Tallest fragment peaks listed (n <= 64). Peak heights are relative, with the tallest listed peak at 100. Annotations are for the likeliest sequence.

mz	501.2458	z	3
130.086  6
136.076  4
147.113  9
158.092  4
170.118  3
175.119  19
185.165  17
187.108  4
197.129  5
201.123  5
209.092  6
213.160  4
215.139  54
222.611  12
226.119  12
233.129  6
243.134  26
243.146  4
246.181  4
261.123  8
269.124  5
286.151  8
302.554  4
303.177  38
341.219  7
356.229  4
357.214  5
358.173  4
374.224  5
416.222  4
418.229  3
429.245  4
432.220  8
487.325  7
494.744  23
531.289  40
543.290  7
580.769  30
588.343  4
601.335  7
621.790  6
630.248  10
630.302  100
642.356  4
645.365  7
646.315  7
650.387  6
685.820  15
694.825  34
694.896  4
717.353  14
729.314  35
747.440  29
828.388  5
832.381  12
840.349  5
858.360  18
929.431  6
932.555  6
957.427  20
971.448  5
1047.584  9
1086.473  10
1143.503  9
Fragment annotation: y1-NH3 (158.092) | y1 (175.119) | a2 (215.139) | b2 (243.134) | y2-NH3 (286.151) | y2 (303.177) | y3 (432.220) | y8 2+ (494.744) | y4 (531.289) | y10 2+ (580.769) | y11-NH3 2+ (621.790) | y11 2+ (630.302) | y5 (646.315) | y12-H2O 2+ (685.820) | y12 2+ (694.825) | y6 (717.353) | y7 (832.381) | b9 (971.448) | y9-NH3 (1086.473) | y10-NH3 (1143.503)
Peptide candidates:
1. LEVGDRDADVEQR | 0.99
Modified residues: none
Chemical formula: C60H100N20O25
Bonds covered: 11 of 12
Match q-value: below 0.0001
Taxon: Cajanus cajan
Probably co-isolated: IVNKDGKPYIQVK [z=3] - y1 (147.113) | b2 (213.160) | y2 (246.181) | y4 (487.325) | y5 (650.387) | y6 (747.440) | y8 (932.555) | y9 (1047.584)

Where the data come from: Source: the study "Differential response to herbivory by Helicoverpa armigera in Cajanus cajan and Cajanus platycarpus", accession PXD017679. The material is from Cajanus cajan. The sample: material: leaf. For digestion, trypsin was used. The mass spectrometer was Q Exactive HF.